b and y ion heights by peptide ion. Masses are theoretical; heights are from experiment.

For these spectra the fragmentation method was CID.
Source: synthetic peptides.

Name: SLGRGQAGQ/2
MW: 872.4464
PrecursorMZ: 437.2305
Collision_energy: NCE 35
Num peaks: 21
147.076 206 y_1
201.123 233 b_2
204.098 245 y_2
236.137 13 b_5++
258.145 41 b_3
275.135 159 y_3
300.167 20 b_6++
335.685 37 b_7++
337.172 454 y_7++
364.196 90 b_8++
393.714 131 y_8++
403.194 42 y_4
414.246 261 b_4
460.215 53 y_5
471.267 36 b_5
599.326 379 b_6
616.316 30 y_6
670.363 596 b_7
673.338 999 y_7
727.385 591 b_8
786.422 4 y_8

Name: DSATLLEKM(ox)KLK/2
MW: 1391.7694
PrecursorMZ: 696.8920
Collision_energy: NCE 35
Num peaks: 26
203.066 12 b_2
260.197 114 y_2
274.103 33 b_3
375.151 150 b_4
388.292 80 y_3
453.278 109 y_7++
488.235 123 b_5
503.250 59 b_9++
509.820 85 y_8++
535.327 285 y_4
560.344 224 y_9++
567.297 198 b_10++
595.862 183 y_10++
601.319 234 b_6
623.839 999 b_11++
663.422 433 y_5
730.362 91 b_7
792.465 405 y_6
858.457 58 b_8
905.549 519 y_7
1005.492 92 b_9
1018.633 309 y_8
1119.681 64 y_9
1133.587 616 b_10
1190.718 12 y_10
1246.671 200 b_11

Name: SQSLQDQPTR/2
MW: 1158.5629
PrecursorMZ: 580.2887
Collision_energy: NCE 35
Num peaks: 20
175.119 40 y_1
216.098 315 b_2
276.167 26 y_2
303.130 85 b_3
372.685 19 y_6++
373.219 936 y_3
416.214 63 b_4
429.227 18 y_7++
472.743 50 y_8++
501.278 363 y_4
536.773 24 y_9++
544.273 139 b_5
616.305 397 y_5
659.299 270 b_6
744.363 517 y_6
787.358 307 b_7
857.448 241 y_7
884.411 14 b_8
944.480 999 y_8
985.458 65 b_9

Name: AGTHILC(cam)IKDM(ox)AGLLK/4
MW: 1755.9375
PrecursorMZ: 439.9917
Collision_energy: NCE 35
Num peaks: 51
129.066 62 b_2
147.113 50 y_1
184.090 10 b_4++
187.144 17 y_3++
215.655 30 y_4++
230.114 15 b_3
240.632 24 b_5++
251.173 24 y_5++
260.197 97 y_2
297.174 86 b_6++
297.837 29 y_8+++
332.188 22 b_9+++
335.532 27 y_9+++
367.172 73 b_4
370.531 24 b_10+++
373.281 160 y_3
377.189 103 b_7++
382.205 39 y_7++
388.875 277 y_10+++
419.542 443 b_11+++
426.570 230 y_11+++
430.302 637 y_4
433.731 305 b_8++
443.221 13 b_12+++
446.252 130 y_8++
462.229 78 b_13+++
464.265 103 y_12+++
480.257 60 b_5
501.340 81 y_5
502.794 662 y_9++
509.951 155 y_13+++
537.618 145 b_15+++
543.634 489 y_14+++
555.292 59 b_10++
582.809 999 y_10++
593.341 72 b_6
628.810 129 b_11++
639.351 147 y_11++
648.375 19 y_6
664.328 42 b_12++
692.839 38 b_13++
695.893 41 y_12++
749.381 119 b_14++
753.371 24 b_7
763.402 31 y_7
764.423 22 y_13++
805.923 2 b_15++
843.458 1 y_15++
866.455 12 b_8
891.497 2 y_8
994.550 1 b_9

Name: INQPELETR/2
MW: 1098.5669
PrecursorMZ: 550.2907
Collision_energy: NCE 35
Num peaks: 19
175.119 6 y_1
228.134 110 b_2
276.167 90 y_2
324.172 4 y_5++
356.193 253 b_3
372.698 14 y_6++
405.209 65 y_3
436.727 121 y_7++
453.246 3 b_4
493.749 107 y_8++
518.293 54 y_4
582.288 11 b_5
647.336 25 y_5
695.372 22 b_6
744.389 999 y_6
824.415 39 b_7
872.447 216 y_7
925.463 7 b_8
986.490 16 y_8

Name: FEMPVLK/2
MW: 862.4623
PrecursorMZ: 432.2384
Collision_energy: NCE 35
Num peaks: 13
147.113 20 y_1
260.197 21 y_2
277.118 490 b_2
294.183 5 y_5++
358.704 1 y_6++
359.265 6 y_3
408.159 46 b_3
456.318 194 y_4
505.212 3 b_4
587.359 999 y_5
604.280 15 b_5
716.401 116 y_6
717.364 87 b_6

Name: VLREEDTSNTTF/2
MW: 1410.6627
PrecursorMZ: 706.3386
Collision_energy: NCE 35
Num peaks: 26
213.160 21 b_2
267.134 465 y_2
368.182 118 y_3
369.261 109 b_3
371.690 11 b_6++
422.214 7 b_7++
482.225 71 y_4
498.303 72 b_4
522.751 24 b_9++
569.257 157 y_5
573.275 565 b_10++
623.799 999 b_11++
627.346 251 b_5
656.804 46 y_11++
670.304 190 y_6
742.373 330 b_6
785.331 98 y_7
843.421 363 b_7
914.374 33 y_8
930.453 254 b_8
1043.416 59 y_9
1044.496 374 b_9
1145.543 929 b_10
1199.517 56 y_10
1246.591 77 b_11
1312.602 3 y_11

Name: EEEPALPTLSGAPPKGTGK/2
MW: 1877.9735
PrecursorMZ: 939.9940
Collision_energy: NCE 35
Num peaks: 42
305.182 3 y_3
362.203 21 y_4
388.135 17 b_3
450.251 6 y_10++
485.188 11 b_4
490.298 10 y_5
506.793 2 y_11++
556.225 49 b_5
557.317 10 y_12++
587.351 16 y_6
605.843 90 y_13++
662.385 38 y_14++
669.309 215 b_6
684.404 343 y_7
697.904 6 y_15++
746.430 519 y_16++
755.441 31 y_8
759.396 8 b_15++
766.362 9 b_7
810.951 107 y_17++
812.462 106 y_9
838.430 5 b_17++
866.941 28 b_18++
867.409 34 b_8
875.473 23 y_18++
899.495 193 y_10
980.494 34 b_9
1012.579 47 y_11
1067.526 30 b_10
1113.626 27 y_12
1124.547 11 b_11
1195.584 138 b_12
1210.679 999 y_13
1292.637 7 b_13
1323.763 67 y_14
1389.690 6 b_14
1491.853 31 y_16
1517.785 6 b_15
1574.806 6 b_16
1620.896 3 y_17
1675.854 9 b_17
1732.875 7 b_18